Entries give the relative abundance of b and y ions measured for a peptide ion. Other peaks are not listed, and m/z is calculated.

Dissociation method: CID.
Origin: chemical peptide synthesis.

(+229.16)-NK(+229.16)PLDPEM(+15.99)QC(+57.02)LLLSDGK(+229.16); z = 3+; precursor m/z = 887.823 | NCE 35
```
344.213; 10 "b1"
351.239; 20 "b2^2+"
376.276; 20 "y1"
433.297; 140 "y2"
456.308; 20 "b4^2+"
513.821; 999 "b5^2+"
548.324; 80 "y3"
626.869; 40 "b7^2+"
635.356; 250 "y4"
700.386; 30 "b8^2+"
701.471; 30 "b2"
748.440; 180 "y5"
764.416; 40 "b9^2+"
798.524; 30 "b3"
818.418; 40 "y12^2+"
844.431; 90 "b10^2+"
861.524; 170 "y6"
875.931; 10 "y13^2+"
900.973; 80 "b11^2+"
911.608; 20 "b4"
957.515; 170 "b12^2+"
974.608; 40 "y7"
981.000; 20 "y15^2+"
1014.057; 210 "b13^2+"
1026.635; 180 "b5"
1057.573; 60 "b14^2+"
1115.087; 150 "b15^2+"
1134.639; 20 "y8"
1143.597; 20 "b16^2+"
1252.730; 60 "b7"
1635.828; 180 "y12"
```

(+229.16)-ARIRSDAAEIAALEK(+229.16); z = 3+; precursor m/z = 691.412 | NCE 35
```
301.207; 30 "b1"
345.223; 20 "y4^2+"
363.750; 180 "b4^2+"
376.276; 500 "y1"
380.742; 20 "y5^2+"
407.266; 60 "b5^2+"
457.308; 90 "b2"
464.780; 709 "b6^2+"
500.298; 90 "b7^2+"
505.318; 460 "y2"
535.817; 150 "b8^2+"
537.324; 20 "y8^2+"
570.393; 80 "b3"
572.842; 10 "y9^2+"
600.338; 999 "b9^2+"
618.402; 380 "y3"
630.356; 40 "y10^2+"
656.880; 300 "b10^2+"
673.872; 140 "y11^2+"
726.494; 40 "b4"
727.917; 250 "b12^2+"
751.922; 30 "y12^2+"
760.477; 410 "y5"
784.460; 320 "b13^2+"
808.464; 130 "y13^2+"
813.526; 30 "b5"
848.981; 310 "b14^2+"
873.561; 340 "y6"
886.515; 40 "y14^2+"
928.553; 80 "b6"
999.590; 20 "b7"
1002.603; 50 "y7"
1073.640; 50 "y8"
1144.677; 430 "y9"
1199.669; 20 "b9"
1259.704; 20 "y10"
1346.736; 20 "y11"
```

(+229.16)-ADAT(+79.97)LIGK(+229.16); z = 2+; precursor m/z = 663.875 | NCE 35
```
301.207; 220 "b1"
330.236; 10 "y4^2+"
376.276; 999 "y1"
416.234; 529 "b2"
433.297; 899 "y2"
456.262; 50 "y6^2+"
487.271; 180 "b3"
513.775; 110 "y7^2+"
546.381; 410 "y3"
659.465; 110 "y4"
668.285; 10 "b4"
781.369; 50 "b5"
840.479; 40 "y5"
894.453; 390 "b6"
911.516; 220 "y6"
951.475; 120 "b7"
1026.543; 190 "y7"
```

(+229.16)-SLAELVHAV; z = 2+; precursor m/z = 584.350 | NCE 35
```
326.182; 130 "y3"
425.251; 20 "y4"
490.292; 999 "b7^2+"
525.811; 849 "b8^2+"
538.335; 20 "y5"
630.366; 60 "b4"
743.450; 130 "b5"
842.518; 539 "b6"
```

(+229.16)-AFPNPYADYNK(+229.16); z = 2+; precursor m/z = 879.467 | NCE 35
```
301.207; 240 "b1"
376.276; 100 "y1"
420.227; 190 "y5^2+"
448.276; 559 "b2"
490.319; 90 "y2"
545.328; 20 "b3"
550.285; 40 "y7^2+"
653.382; 849 "y3"
655.833; 40 "y9^2+"
659.371; 330 "b4"
729.367; 210 "y10^2+"
756.424; 20 "b5"
768.409; 180 "y4"
839.446; 170 "y5"
919.488; 90 "b6"
990.525; 110 "b7"
1002.509; 40 "y6"
1099.562; 460 "y7"
1105.552; 599 "b8"
1213.605; 100 "y8"
1268.615; 50 "b9"
1310.658; 999 "y9"
1382.658; 70 "b10"
1457.726; 180 "y10"
```

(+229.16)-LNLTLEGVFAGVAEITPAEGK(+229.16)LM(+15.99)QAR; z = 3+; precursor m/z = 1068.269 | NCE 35
```
457.297; 222 "b2"
524.810; 111 "y7^2+"
570.381; 222 "b3"
671.429; 333 "b4"
673.377; 444 "y10^2+"
723.900; 222 "y11^2+"
780.443; 222 "y12^2+"
784.513; 333 "b5"
880.482; 222 "y14^2+"
913.556; 444 "b6"
958.527; 222 "y16^2+"
970.577; 555 "b7"
994.046; 222 "y17^2+"
1048.614; 333 "y7"
1069.646; 444 "b8"
1145.625; 333 "y20^2+"
1177.656; 111 "y8"
1210.146; 222 "y21^2+"
1216.714; 333 "b9"
1266.688; 222 "y22^2+"
1285.236; 111 "b21^2+"
1287.751; 555 "b10"
1341.778; 111 "b22^2+"
1344.772; 222 "b11"
1345.746; 999 "y10"
1415.295; 111 "b23^2+"
1430.776; 333 "y25^2+"
1443.841; 555 "b12"
1446.794; 444 "y11"
1514.878; 555 "b13"
1559.878; 111 "y12"
1643.921; 222 "b14"
1688.920; 111 "y13"
1757.005; 111 "b15"
1759.957; 111 "y14"
1858.052; 111 "b16"
```

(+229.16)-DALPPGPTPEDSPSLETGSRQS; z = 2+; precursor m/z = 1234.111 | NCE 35
```
345.197; 40 "b1"
416.234; 180 "b2"
529.318; 460 "b3"
534.263; 20 "y5"
626.371; 50 "b4"
635.311; 90 "y6"
745.342; 30 "y14^2+"
764.353; 30 "y7"
780.445; 30 "b6"
844.392; 10 "y16^2+"
872.903; 30 "y17^2+"
877.498; 20 "b7"
921.429; 40 "y18^2+"
964.469; 30 "y9"
969.956; 989 "y19^2+"
978.546; 60 "b8"
1026.498; 20 "y20^2+"
1061.522; 130 "y10"
1117.561; 40 "b20^2+"
1148.554; 999 "y11"
1181.590; 40 "b21^2+"
1204.641; 30 "b10"
1263.581; 90 "y12"
1319.668; 410 "b11"
1406.700; 40 "b12"
1489.677; 160 "y14"
1590.785; 20 "b14"
1687.777; 70 "y16"
1703.869; 20 "b15"
1744.798; 220 "y17"
1832.911; 30 "b16"
1841.851; 140 "y18"
1938.904; 509 "y19"
```

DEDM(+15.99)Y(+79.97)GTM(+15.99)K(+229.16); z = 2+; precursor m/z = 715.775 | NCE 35
```
245.077; 10 "b2"
360.104; 60 "b3"
376.276; 589 "y1"
462.709; 10 "y5^2+"
507.139; 130 "b4"
523.311; 380 "y2"
536.226; 470 "y6^2+"
593.740; 999 "y7^2+"
624.359; 190 "y3"
658.261; 140 "y8^2+"
681.380; 829 "y4"
750.169; 340 "b5"
807.190; 80 "b6"
908.238; 130 "b7"
924.410; 350 "y5"
1055.273; 160 "b8"
1071.445; 30 "y6"
1186.472; 20 "y7"
```

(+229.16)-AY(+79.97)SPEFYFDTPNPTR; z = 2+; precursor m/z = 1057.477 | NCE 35
```
373.219; 40 "y3"
487.262; 20 "y4"
544.237; 50 "b2"
584.315; 140 "y5"
631.269; 90 "b3"
685.363; 999 "y6"
728.322; 10 "b4"
800.390; 70 "y7"
857.364; 190 "b5"
947.458; 90 "y8"
1004.433; 140 "b6"
1110.521; 100 "y9"
1167.496; 130 "b7"
1257.590; 140 "y10"
1314.565; 80 "b8"
1386.632; 20 "y11"
1429.591; 929 "b9"
1483.685; 140 "y12"
1530.639; 30 "b10"
1570.717; 50 "y13"
1741.735; 40 "b12"
1813.747; 30 "y14"
1939.835; 10 "b14"
```

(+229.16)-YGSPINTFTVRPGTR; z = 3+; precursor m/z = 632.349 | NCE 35
```
276.167; 16 "y2"
333.188; 16 "y3"
343.209; 48 "y6^2+"
393.234; 177 "b1"
393.733; 81 "y7^2+"
430.241; 725 "y4"
450.255; 161 "b2"
467.267; 64 "y8^2+"
517.791; 161 "y9^2+"
537.287; 790 "b3"
574.812; 161 "y10^2+"
586.342; 81 "y5"
679.881; 435 "y12^2+"
685.410; 64 "y6"
723.397; 145 "y13^2+"
733.404; 693 "b11^2+"
747.424; 709 "b5"
751.907; 935 "y14^2+"
786.458; 113 "y7"
810.441; 64 "b13^2+"
860.965; 612 "b14^2+"
861.467; 999 "b6"
933.526; 48 "y8"
962.514; 161 "b7"
1034.574; 32 "y9"
1109.583; 64 "b8"
1148.617; 16 "y10"
1210.631; 32 "b9"
1309.699; 16 "b10"
```

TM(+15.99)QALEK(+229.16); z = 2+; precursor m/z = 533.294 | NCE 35
```
249.090; 250 "b2"
345.223; 20 "y4^2+"
376.276; 939 "y1"
377.149; 290 "b3"
409.253; 140 "y5^2+"
448.186; 569 "b4"
482.770; 50 "y6^2+"
505.318; 999 "y2"
561.270; 400 "b5"
618.402; 699 "y3"
689.440; 300 "y4"
690.313; 460 "b6"
817.498; 669 "y5"
```

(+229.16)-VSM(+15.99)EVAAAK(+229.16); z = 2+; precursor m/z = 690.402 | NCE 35
```
329.239; 639 "b1"
376.276; 999 "y1"
416.271; 210 "b2"
447.313; 559 "y2"
518.350; 519 "y3"
526.286; 260 "y8^2+"
563.306; 150 "b3"
589.387; 749 "y4"
692.349; 10 "b4"
791.417; 450 "b5"
817.498; 210 "y6"
862.454; 360 "b6"
933.491; 280 "b7"
964.534; 120 "y7"
1004.528; 809 "b8"
1051.566; 619 "y8"
```

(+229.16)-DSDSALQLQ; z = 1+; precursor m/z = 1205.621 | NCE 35
```
345.197; 60 "b1"
547.256; 330 "b3"
634.288; 100 "b4"
659.372; 20 "y6"
705.325; 240 "b5"
818.409; 420 "b6"
861.431; 30 "y8"
946.468; 999 "b7"
1059.552; 889 "b8"
```

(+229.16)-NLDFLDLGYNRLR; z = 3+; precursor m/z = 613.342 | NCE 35
```
288.203; 20 "y2"
344.213; 30 "b1"
389.720; 20 "y6^2+"
446.262; 999 "y7^2+"
457.297; 30 "b2"
503.775; 30 "y8^2+"
558.347; 20 "y4"
560.317; 20 "y9^2+"
572.324; 260 "b3"
633.851; 320 "y10^2+"
691.365; 20 "y11^2+"
719.393; 110 "b4"
721.410; 20 "y5"
775.912; 90 "b11^2+"
778.432; 30 "y6"
832.477; 130 "b5"
891.516; 20 "y7"
947.504; 470 "b6"
1117.609; 10 "b8"
```